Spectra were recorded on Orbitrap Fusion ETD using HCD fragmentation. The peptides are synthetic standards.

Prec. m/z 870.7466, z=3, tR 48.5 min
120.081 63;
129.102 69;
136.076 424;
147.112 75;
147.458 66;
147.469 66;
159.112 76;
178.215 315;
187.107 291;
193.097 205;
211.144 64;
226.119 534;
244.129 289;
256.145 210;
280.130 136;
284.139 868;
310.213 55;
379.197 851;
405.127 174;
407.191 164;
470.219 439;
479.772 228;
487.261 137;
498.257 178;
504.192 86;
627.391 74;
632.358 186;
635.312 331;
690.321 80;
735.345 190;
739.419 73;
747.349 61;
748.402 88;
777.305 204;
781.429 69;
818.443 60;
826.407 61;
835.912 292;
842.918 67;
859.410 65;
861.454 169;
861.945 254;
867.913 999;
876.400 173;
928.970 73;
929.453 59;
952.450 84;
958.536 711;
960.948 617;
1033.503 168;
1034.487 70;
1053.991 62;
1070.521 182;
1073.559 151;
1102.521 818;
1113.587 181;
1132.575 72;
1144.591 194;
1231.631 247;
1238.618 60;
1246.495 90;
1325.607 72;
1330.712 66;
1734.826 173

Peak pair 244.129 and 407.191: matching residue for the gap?
Peak-to-peak difference 163.062; matches tyrosine (Y), residue mass 163.063.

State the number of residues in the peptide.
22 residues in total.

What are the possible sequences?
VSGYPWWPC[Carbamidomethyl]M[Oxidation]VSADPLLHSYTK
Confidence in the match: 0.99

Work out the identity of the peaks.
* 129.10 = y1-H2O+
* 136.08 = imm Y
* 147.11 = y1+
* 159.11 = a2+
* 187.11 = b2+
* 211.14 = int PL
* 226.12 = b3-H2O+
* 244.13 = b3+
* 256.15 = int PW-CO
* 284.14 = int PW
* 379.20 = a4+
* 405.13 = int PC[Carbamidomethyl]M[Oxidation]
* 407.19 = b4+
* 470.22 = int PWW
* 479.77 = y8++
* 498.26 = y4+
* 504.19 = int PC[Carbamidomethyl]M[Oxidation]V
* 635.31 = y5+
* 690.32 = b6+
* 748.40 = y6+
* 835.91 = y15-CH4SO++
* 859.41 = y15-NH3++
* 867.91 = y15++
* 876.40 = b7+
* 952.45 = y16-NH3++
* 958.54 = y8+
* 960.95 = y16++
* 1053.99 = y17++
* 1070.52 = y18-CH4SO++
* 1073.56 = y9+
* 1102.52 = y18++
* 1144.59 = y10+
* 1231.63 = y11+
* 1330.71 = y12+
* 1734.83 = y15+

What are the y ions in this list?
y1, y4, y5, y6, y8, y9, y10, y11, y12, y15, y16, y17 and y18.